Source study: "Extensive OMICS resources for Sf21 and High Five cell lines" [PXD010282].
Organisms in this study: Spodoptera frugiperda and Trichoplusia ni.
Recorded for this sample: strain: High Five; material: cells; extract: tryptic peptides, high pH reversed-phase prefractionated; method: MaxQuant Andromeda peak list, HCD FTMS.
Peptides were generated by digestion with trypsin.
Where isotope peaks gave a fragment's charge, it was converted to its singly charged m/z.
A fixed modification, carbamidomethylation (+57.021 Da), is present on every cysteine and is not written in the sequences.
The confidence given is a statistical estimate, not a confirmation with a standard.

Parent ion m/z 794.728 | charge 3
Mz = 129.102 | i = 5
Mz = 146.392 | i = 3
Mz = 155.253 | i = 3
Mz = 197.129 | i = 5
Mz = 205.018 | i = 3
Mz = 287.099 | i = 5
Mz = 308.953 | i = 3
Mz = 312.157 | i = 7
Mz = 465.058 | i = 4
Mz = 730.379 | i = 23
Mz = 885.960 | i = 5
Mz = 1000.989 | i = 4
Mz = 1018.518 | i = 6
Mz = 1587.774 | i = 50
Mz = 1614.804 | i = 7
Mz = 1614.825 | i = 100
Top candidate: (-17.03)-QISANDGVPLEEKKEDQELEK - toss-up
Observed mass: 2381.162 Da
Peak annotations:
mz,ion
1018.52,y8
1614.83,y13
885.96,y15++
312.16,b3
129.10,y1-H2O
197.13,a2
287.10,internal-NDG